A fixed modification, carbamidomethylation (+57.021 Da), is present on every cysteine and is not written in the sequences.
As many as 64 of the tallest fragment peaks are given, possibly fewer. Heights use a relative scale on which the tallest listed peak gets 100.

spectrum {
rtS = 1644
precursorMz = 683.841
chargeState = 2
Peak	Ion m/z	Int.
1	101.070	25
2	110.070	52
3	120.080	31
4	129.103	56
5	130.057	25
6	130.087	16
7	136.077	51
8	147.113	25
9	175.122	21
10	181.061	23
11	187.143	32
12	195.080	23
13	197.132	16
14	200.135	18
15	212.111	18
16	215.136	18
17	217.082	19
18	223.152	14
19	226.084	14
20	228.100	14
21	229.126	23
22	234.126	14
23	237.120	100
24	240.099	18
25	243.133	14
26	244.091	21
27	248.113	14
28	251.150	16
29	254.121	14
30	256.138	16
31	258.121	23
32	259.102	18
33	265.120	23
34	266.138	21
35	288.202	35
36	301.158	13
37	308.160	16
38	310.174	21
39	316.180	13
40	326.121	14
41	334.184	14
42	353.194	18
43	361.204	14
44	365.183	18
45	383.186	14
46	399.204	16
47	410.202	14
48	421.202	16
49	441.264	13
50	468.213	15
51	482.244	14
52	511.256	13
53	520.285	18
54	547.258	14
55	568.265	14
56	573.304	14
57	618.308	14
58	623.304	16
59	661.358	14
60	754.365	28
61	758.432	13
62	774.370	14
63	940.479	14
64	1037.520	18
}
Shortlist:
#1 TIDPSVSVEEYK 99%
Modified residues: none
Formula: C60H95N13O23
Bonds covered: 7 of 11
Order not shown by the fragments: T1-I2, S5-V6, S7-V8
What each peak is:
m/z 129.103: y_1-H2O
m/z 136.077: imm(Y)
m/z 187.143: a_2
m/z 754.365: y_6
m/z 147.113: y_1
m/z 310.174: y_2
m/z 1037.520: y_9
m/z 215.136: b_2
m/z 421.202: y_3-H2O
m/z 197.132: b_2-H2O
m/z 130.087: y_1-NH3
m/z 568.265: y_4
m/z 940.479: y_8

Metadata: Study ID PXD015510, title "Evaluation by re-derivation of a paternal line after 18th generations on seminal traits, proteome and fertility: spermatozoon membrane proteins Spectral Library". Sample source (organism): Oryctolagus cuniculus cuniculus. Recorded for this sample: strain: paternal line R; material: spermatozoa. Peptides were produced with trypsin as the protease. Acquisition was done on TripleTOF 5600.